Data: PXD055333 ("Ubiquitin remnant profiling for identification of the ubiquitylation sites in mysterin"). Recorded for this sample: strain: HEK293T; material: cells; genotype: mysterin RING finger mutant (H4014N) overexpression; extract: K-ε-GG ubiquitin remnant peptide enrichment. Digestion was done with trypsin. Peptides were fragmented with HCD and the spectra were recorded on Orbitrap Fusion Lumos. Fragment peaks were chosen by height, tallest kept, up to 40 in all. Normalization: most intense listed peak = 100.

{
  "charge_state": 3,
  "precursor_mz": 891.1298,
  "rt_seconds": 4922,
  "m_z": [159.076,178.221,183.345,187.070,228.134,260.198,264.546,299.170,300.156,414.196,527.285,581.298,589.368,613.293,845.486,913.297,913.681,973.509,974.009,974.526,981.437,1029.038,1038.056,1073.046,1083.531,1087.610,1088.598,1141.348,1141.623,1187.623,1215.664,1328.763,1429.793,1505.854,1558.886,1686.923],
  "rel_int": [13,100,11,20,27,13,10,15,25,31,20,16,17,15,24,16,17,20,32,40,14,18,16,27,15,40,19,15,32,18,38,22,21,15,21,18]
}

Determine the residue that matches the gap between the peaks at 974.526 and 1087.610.
Spacing 113.084 -> leucine or isoleucine (L/I), residue mass 113.084.

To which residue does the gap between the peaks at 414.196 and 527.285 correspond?
The spacing comes out at 113.089. That corresponds to leucine or isoleucine (L/I), residue mass 113.084.

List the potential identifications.
DALNLAQMQEQTLQLEQQSK(gg)LK
Estimated probability: 99%
Could also be: none in contention

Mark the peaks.
y7: 974.526
y8: 1087.610
y9: 1215.664
y15++ iso1: 974.009
b4: 414.196
internal LN: 228.134
y17++: 1073.046
b3: 300.156
y6: 845.486
y10: 1328.763
y11: 1429.793
y15++: 973.509
b5: 527.285
b2: 187.070
y13: 1686.923
y16-NH3++: 1029.038
y4: 589.368
b6-NH3: 581.298
internal ALN: 299.170
a2: 159.076
y2: 260.198

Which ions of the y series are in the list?
y2, y4, y6, y7, y8, y9, y10, y11, y13, y15 and y17.

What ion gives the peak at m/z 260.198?
The peak at m/z 260.198 is the ion y2, which here means the last 2 residues (LK), charge 1+.

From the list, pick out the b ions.
b2, b3, b4 and b5.